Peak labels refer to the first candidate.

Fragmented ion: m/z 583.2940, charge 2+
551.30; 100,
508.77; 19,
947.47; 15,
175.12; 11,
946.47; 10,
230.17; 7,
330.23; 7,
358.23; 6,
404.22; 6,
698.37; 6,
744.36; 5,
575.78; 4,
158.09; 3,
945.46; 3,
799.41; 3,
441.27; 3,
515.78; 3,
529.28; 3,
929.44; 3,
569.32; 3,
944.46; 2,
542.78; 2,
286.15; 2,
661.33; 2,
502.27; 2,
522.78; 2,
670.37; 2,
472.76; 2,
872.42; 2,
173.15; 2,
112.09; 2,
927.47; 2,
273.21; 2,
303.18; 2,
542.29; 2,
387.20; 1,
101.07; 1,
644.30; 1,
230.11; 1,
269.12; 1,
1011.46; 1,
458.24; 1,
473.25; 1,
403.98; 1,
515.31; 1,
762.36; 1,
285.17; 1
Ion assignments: 551.30 [precursor-CH4SO^2] | 175.12 [y(1)] | 230.17 [whole tag] | 330.23 [a(1)] | 358.23 [b(1)] | 404.22 [y(3)] | 698.37 [b(4)-CH4SO] | 744.36 [y(6)-CH4SO] | 158.09 [y(1)-NH3] | 799.41 [b(5)-CH4SO] | 441.27 [b(2)-CH4SO] | 569.32 [b(3)-CH4SO] | 286.15 [y(2)-NH3] | 661.33 [y(5)] | 112.09 [imm. R-NH3] | 927.47 [b(6)-CH4SO] | 303.18 [y(2)] | 387.20 [y(3)-NH3] | 101.07 [imm. Q] | 644.30 [y(5)-NH3] | 762.36 [b(4)] | 285.17 [y(2)-H2O]
What it could be: {"[TMT6plex]-QM[Oxidation]QETQR": "very high"}
Modified residues: a TMT 6/10/11-plex tag on the N-terminus and oxidation on M2
Monoisotopic mass: 1164.5760 Da
Error: -2.2 ppm
Cleavages seen: 5 of 6
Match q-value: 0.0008
Stretches of unproven order: Q3-E4

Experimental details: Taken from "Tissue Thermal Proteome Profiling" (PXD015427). Species: Rattus norvegicus. The proteins were cleaved with trypsin. Which instrument and fragmentation? Q Exactive and HCD.